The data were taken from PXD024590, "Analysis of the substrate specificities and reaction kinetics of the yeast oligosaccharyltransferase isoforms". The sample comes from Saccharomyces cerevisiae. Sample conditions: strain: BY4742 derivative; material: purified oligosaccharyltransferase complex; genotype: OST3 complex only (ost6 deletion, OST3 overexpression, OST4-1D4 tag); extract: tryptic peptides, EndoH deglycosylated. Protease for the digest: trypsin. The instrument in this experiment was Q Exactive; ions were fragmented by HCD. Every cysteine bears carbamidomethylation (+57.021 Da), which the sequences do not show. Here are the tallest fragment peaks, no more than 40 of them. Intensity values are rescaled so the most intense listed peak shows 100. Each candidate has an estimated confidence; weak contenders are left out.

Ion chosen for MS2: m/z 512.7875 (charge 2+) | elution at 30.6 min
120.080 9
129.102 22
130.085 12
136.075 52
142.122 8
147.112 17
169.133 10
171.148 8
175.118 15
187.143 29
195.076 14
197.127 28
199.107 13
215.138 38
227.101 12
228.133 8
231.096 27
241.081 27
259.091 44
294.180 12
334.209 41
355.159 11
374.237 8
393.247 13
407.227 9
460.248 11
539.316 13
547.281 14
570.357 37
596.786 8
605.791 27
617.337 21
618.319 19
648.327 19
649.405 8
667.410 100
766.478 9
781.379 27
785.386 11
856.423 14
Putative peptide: EEVPPVVQK 99%
Modified residues: none
Molecular formula: C46H77N11O15
Precursor error: +0.4 ppm
Explained intensity: 45%
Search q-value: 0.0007
Source protein: Vesicle-associated membrane protein-associated protein SCS2 (SCS2, P40075)
Residues: 182-190
Species: Saccharomyces cerevisiae
Ions assigned:
* 129.10 = y1-H2O
* 130.09 = y1-NH3
* 147.11 = y1
* 231.10 = a2
* 241.08 = b2-H2O
* 259.09 = b2
* 294.18 = internal VPP
* 334.21 = y6++
* 374.24 = y3
* 393.25 = internal VPPV
* 570.36 = y5
* 667.41 = y6
* 766.48 = y7